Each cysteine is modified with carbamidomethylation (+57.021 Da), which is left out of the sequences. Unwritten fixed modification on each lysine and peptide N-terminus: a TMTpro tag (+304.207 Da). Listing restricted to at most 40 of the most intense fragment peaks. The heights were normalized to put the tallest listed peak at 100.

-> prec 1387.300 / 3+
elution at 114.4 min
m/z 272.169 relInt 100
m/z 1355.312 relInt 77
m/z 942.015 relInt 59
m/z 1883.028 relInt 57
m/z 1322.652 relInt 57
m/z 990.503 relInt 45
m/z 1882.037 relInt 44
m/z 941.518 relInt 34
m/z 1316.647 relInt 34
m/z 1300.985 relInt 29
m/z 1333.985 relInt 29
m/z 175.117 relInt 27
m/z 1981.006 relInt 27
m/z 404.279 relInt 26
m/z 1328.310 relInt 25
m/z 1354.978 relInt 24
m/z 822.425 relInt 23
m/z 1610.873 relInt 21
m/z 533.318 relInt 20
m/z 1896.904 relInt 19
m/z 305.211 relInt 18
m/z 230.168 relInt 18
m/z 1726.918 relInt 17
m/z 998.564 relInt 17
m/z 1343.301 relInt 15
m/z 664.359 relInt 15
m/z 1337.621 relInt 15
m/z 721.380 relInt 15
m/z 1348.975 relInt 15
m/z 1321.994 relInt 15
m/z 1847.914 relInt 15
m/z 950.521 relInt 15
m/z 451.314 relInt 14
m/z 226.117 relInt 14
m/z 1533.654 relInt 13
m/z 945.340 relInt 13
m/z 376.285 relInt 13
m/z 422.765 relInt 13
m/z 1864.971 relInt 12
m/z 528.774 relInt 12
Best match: VEMGTS(+79.97)SQNDVDM(+15.99)SWIPQETLNQINKAS(+79.97)PR (possible) or VEMGTSS(+79.97)QNDVDM(+15.99)SWIPQETLNQINKAS(+79.97)PR (unlikely) or VEMGTSSQNDVDM(+15.99)S(+79.97)WIPQETLNQINKAS(+79.97)PR (unlikely)
Precursor neutral mass: 4158.878 Da
Ions assigned (top candidate):
m/z 175.117: y1
m/z 272.169: y2
m/z 528.774: y6(2+)
m/z 990.503: y14(2+)
m/z 404.279: b1
m/z 533.318: b2
m/z 664.359: b3
m/z 721.380: b4
m/z 822.425: b5
m/z 422.765: y5-98(2+)
m/z 1882.037: y14-98
m/z 941.518: y14-98(2+)
m/z 376.285: a1
m/z 305.211: cleaved tag
m/z 942.015: y14-98(2+)+i
m/z 1883.028: y14-98+i

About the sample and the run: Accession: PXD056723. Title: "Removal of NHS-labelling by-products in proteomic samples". Species in the dataset: Homo sapiens and Bos taurus. Sample details: strain: Expi293; material: cell line tryptic peptides; treatment: pooled quench conditions; extract: phosphopeptide enriched (Zr IMAC); pooled channels: Tris, hydroxylamine, methylamine quench. Digest: trypsin. Peptides were fragmented with HCD and the spectra were recorded on Orbitrap Ascend.